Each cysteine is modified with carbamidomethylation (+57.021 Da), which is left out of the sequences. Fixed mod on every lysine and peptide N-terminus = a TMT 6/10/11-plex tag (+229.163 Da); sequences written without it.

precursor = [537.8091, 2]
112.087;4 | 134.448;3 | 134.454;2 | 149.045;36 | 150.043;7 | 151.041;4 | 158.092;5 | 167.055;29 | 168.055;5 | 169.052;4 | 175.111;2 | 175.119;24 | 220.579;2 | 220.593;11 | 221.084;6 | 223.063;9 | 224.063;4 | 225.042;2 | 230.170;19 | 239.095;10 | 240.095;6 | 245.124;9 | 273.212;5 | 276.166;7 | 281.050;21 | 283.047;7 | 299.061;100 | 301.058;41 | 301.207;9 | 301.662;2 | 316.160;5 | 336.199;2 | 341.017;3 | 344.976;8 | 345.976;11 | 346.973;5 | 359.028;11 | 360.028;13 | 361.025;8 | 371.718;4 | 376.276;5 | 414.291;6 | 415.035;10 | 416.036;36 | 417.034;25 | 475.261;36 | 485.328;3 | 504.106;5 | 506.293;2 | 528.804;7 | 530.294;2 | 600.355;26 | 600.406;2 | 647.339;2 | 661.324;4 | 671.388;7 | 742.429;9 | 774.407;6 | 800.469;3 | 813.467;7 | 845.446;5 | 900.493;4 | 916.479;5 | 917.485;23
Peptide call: ALADAAASR
Posterior probability: 0.99
Monoisotopic mass: 1073.6032 Da
Error: +0.4 ppm
Bond coverage: 8 of 8
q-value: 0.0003
Residues the ladder does not order: none
Fragment annotation: 112.09: imm R-NH3, 158.09: y1-NH3, 175.12: y1, 230.17: tag ion, 245.12: y2-NH3, 273.21: a1, 301.21: b1, 316.16: y3-NH3, 414.29: b2, 475.26: y5, 485.33: b3, 528.80: parent-H2O++, 600.36: b4, 661.32: y7, 671.39: b5, 742.43: b6, 774.41: y8, 813.47: b7, 900.49: b8

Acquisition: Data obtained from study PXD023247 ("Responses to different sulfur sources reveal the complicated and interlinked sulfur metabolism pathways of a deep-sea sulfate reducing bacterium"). Organism of origin: Oceanidesulfovibrio marinus. Sample details: run type: fraction series; strain: CS1; material: cells. Proteolysis was carried out with trypsin. The peptide ions were fragmented by HCD; the mass spectrometer was Q Exactive Plus.